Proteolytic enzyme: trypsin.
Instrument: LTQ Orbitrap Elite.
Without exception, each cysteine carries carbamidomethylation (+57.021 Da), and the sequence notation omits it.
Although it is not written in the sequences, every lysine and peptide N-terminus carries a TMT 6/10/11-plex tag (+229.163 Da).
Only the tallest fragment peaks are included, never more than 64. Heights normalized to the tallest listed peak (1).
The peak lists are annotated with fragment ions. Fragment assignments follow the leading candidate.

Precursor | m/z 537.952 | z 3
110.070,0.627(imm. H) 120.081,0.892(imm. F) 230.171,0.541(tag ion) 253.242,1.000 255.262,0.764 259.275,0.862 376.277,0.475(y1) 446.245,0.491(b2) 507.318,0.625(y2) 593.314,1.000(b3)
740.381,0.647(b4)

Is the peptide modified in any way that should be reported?
None to report.

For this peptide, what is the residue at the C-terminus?
Lysine, K.

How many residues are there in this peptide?
It contains 9 residues.

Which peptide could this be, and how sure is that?
SEFFMPHMK
Confidence: 99%
Alternative assignments: n/a